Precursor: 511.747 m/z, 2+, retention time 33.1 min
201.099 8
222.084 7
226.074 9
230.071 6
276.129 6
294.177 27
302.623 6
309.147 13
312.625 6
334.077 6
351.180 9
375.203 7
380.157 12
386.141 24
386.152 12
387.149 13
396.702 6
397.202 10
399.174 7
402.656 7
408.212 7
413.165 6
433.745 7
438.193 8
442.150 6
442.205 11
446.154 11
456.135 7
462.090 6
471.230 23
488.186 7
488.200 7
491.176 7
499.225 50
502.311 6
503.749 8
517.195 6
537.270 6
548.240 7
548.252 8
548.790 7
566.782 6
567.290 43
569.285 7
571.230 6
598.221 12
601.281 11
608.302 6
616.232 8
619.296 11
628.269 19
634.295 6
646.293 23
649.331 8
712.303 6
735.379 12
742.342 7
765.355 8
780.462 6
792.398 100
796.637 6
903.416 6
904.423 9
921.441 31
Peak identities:
| m/z | ion |
|---|---|
| 294.177 | y2 +FK |
| 567.290 | y4 +C(cam)L |
| 735.379 | y6 +S(-h2o)V |
| 792.398 | y7 +G |
| 396.702 | y7^2 |
| 921.441 | y8 +E |
| 616.232 | b6 |
| 649.331 | y5-NH3 |
| 904.423 | y8-NH3 |
| 438.193 | b5-H2O |
| 598.221 | b6-H2O |
| 442.205 | int(S(-h2o)VC(cam)L) |
First choice: TEGS(-h2o)VC(cam)LFK
Estimated probability: 0.90
Other candidates: none
Mods: dehydration on S4 and carbamidomethylation on C6
Chemical formula: C45H71N11O14S
Explained intensity: 36%
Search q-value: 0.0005
Measured neutral mass: 1021.479 Da

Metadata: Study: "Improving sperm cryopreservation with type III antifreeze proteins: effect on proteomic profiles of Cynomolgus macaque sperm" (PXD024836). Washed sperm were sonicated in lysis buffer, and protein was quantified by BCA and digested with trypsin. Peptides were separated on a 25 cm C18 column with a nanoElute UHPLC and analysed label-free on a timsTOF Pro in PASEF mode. Sample conditions: organism: Macaca fascicularis; material: sperm. Cleaved with trypsin. The mass spectrometer was timsTOF Pro.